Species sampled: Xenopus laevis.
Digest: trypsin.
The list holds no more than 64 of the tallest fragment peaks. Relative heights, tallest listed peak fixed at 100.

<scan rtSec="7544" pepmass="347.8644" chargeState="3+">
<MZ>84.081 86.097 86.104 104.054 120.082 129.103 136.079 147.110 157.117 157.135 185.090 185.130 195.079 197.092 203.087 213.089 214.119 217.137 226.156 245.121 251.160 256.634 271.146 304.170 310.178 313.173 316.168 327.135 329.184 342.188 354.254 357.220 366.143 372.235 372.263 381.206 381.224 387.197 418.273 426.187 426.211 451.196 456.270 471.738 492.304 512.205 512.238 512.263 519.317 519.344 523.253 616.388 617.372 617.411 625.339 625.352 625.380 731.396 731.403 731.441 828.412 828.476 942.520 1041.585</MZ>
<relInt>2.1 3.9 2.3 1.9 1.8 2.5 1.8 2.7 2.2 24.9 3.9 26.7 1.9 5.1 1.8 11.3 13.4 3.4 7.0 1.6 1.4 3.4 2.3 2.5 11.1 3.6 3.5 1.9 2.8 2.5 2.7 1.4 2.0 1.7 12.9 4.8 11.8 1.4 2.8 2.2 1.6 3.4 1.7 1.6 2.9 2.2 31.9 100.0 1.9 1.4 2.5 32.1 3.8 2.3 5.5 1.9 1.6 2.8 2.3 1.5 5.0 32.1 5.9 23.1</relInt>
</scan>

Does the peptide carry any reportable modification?
The answer is no.

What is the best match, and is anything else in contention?
VNPDPFPKK [0.99]

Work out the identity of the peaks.
m/z 616.388: y5
m/z 828.476: y7
m/z 1041.585: precursor
m/z 214.119: b2
m/z 372.263: y3
m/z 942.520: y8
m/z 197.092: b2-NH3
m/z 354.254: y3-H2O
m/z 147.110: y1
m/z 523.253: b5
m/z 129.103: y1-H2O
m/z 342.188: precursor-NH3(3+)
m/z 731.403: y6
m/z 426.187: b4
m/z 84.081: Imm-K-NH3
m/z 519.317: y4
m/z 327.135: int(NPD)
m/z 120.082: Imm-F
m/z 471.738: y8(2+)

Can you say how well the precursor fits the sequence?
m/z (calc) = 347.8624; error = +5.6 ppm.

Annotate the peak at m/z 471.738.
The peak at m/z 471.738 belongs to y8(2+), i.e. the last 8 residues (NPDPFPKK), charge 2+.

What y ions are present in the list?
y1, y3, y4, y5, y6, y7 and y8.

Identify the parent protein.
Dipeptidyl peptidase 1 (ctsc.L, Q7T0N7), residues 148 to 156 (not unique: other genes encoding it, 1).